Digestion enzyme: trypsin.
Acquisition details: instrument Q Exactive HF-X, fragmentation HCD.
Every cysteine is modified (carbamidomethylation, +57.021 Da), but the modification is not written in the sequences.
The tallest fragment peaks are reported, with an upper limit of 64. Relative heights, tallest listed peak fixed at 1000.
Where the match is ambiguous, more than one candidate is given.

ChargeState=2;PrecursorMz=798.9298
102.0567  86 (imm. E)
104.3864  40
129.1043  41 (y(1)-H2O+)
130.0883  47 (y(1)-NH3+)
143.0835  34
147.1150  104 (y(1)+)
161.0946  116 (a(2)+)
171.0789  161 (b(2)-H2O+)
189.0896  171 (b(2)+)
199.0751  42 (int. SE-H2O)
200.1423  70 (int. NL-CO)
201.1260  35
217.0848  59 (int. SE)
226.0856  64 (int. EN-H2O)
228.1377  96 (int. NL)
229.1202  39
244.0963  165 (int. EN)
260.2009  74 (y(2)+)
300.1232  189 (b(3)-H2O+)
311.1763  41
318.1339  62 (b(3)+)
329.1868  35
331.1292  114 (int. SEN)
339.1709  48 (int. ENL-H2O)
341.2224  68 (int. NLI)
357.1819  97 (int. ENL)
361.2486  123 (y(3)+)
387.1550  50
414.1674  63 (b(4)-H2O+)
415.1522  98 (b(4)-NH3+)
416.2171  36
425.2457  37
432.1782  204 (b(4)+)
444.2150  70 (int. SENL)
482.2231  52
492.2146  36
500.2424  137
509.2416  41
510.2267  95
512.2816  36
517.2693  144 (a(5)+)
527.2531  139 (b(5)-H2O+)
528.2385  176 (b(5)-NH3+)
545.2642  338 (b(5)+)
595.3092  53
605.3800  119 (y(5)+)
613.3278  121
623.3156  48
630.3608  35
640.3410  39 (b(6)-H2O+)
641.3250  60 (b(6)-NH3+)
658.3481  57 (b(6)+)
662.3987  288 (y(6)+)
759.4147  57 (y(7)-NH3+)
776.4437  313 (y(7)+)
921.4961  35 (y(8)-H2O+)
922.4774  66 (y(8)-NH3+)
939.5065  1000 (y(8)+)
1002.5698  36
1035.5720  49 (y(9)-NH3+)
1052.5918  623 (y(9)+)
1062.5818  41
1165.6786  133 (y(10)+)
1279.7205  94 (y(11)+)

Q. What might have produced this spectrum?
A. TSENLIYNGPFTLK, probability 99%

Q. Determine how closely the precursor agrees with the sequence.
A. m/z (calc) = 798.9170; error = +16.0 ppm.

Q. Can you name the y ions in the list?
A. y1, y2, y3, y5, y6, y7, y8, y9, y10 and y11.